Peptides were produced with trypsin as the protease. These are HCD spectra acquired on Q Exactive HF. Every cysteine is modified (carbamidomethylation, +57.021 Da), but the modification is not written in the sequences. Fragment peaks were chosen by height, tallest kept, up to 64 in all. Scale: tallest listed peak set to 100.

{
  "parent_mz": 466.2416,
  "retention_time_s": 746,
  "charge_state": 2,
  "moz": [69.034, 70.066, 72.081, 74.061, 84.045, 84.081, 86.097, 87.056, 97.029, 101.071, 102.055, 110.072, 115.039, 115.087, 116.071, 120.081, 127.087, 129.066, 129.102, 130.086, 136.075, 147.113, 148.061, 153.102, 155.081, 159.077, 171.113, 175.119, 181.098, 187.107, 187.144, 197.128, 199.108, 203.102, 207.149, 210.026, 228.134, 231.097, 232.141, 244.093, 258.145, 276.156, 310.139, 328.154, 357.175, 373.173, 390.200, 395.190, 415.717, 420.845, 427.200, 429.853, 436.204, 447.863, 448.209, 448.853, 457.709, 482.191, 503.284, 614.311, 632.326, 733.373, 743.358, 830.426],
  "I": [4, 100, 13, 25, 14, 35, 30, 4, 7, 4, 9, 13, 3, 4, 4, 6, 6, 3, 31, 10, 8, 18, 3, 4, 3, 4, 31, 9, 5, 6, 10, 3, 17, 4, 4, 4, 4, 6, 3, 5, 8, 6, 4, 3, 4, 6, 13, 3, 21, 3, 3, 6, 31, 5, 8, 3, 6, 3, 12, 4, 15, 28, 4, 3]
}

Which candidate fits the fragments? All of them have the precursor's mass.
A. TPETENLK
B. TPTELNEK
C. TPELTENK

It's B: TPTELNEK. The number of matched b and y ions is 7 for A, 9 for B and 7 for C.

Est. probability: 0.99
Fragment annotation: 70.07 Imm-P | 74.06 a1 | 84.05 Imm-E-H2O | 84.08 Imm-K-NH3 | 86.10 Imm-L/I | 87.06 Imm-N | 102.06 Imm-E | 129.10 y1-H2O | 130.09 y1-NH3 | 147.11 y1 | 171.11 a2 | 181.10 b2-H2O | 199.11 b2 | 203.10 internal TE-CO | 228.13 internal LN | 231.10 internal TE | 244.09 internal NE | 258.15 y2-H2O | 276.16 y2 | 310.14 internal PTE-H2O | 328.15 internal PTE | 357.18 internal ELN | 373.17 y3-NH3 | 390.20 y3 | 415.72 y7^2 | 503.28 y4 | 614.31 y5-H2O | 632.33 y5 | 733.37 y6 | 830.43 y7